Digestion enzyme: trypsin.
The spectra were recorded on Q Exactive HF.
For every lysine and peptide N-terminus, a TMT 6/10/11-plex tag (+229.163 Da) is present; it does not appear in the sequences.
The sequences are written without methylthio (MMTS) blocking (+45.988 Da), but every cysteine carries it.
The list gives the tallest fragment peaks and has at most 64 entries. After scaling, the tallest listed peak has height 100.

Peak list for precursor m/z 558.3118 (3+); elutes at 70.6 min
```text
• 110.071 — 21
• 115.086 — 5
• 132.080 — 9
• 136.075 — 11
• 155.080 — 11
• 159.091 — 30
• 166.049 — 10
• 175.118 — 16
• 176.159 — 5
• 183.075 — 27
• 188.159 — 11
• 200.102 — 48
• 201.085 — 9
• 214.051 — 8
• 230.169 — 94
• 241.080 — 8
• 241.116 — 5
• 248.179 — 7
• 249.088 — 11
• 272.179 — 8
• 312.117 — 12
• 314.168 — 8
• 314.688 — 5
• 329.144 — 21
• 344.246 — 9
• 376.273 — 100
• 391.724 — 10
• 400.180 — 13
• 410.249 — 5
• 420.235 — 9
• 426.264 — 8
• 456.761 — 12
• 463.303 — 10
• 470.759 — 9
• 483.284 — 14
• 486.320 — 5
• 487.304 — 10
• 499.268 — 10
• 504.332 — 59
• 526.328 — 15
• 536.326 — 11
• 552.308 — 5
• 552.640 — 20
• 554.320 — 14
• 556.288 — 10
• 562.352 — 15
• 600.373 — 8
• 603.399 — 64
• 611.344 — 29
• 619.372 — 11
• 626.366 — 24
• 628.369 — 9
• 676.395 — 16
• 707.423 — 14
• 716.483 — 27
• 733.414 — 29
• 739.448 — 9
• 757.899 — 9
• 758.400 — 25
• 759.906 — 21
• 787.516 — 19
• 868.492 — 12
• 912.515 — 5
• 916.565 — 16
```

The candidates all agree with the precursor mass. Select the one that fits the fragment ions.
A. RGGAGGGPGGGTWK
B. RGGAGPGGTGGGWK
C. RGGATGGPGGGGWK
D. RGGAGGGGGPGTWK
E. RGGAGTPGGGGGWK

Candidate B.

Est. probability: 99%
Peaks accounted for:
159.091 imm(W)
230.169 intact tag
314.688 b5^2
376.273 y1
391.724 b7^2
420.235 b8^2
426.264 b2-NH3
470.759 b9^2
483.284 b3-NH3
499.268 b10^2
552.308 precursor-H2O^3
552.640 precursor-NH3^3
554.320 b4-NH3
556.288 b12^2
562.352 y2
600.373 a5
611.344 b5-NH3
619.372 y3
628.369 b5
676.395 y4
733.414 y5